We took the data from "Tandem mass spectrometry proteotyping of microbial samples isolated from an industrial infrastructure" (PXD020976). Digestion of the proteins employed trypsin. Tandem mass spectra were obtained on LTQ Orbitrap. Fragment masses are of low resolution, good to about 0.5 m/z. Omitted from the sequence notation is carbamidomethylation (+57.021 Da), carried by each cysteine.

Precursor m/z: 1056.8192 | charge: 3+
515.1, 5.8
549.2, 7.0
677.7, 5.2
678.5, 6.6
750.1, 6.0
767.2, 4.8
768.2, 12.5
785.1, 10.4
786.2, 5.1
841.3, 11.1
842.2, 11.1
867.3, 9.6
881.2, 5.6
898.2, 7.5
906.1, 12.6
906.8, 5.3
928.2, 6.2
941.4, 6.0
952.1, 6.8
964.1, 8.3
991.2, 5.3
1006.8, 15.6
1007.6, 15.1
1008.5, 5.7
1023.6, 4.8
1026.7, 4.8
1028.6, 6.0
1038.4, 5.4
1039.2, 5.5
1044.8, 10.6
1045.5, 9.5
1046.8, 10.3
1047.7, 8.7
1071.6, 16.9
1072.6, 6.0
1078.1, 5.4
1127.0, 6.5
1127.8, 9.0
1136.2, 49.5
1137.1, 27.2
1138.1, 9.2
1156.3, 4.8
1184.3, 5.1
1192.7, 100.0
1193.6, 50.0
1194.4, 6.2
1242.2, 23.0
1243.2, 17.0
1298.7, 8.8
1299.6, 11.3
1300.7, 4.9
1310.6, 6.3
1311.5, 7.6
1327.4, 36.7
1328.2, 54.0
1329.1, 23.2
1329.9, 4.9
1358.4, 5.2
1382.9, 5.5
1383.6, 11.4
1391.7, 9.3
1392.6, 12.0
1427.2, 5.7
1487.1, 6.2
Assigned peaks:
y21 2+ 1192.7
y20 2+ 1136.2
y24 2+ 1327.4
y22 2+ 1242.2
y19 2+ 1071.6
y18 2+ 1006.8
y16 2+ 906.1
y23 2+ 1299.6
y15 2+ 841.3
y8-NH3 867.3
y25 2+ 1391.7
y5 549.2
b24 2+ 1310.6
y9 941.4
b5 515.1
y26 2+ 1427.2
Best match: LSDAQGNVIEESDEPMVYLHGGYDGTFPK (prob. 99%)
Theoretical neutral mass: 3167.4394 Da; Precursor error: -1.1 ppm; Explained intensity: 40%; Backbone bonds with an ion: 13 of 28; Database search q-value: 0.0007; Stretches of unproven order: L1-D3, S12-D13, P15-H20, G21-D24, G25-K29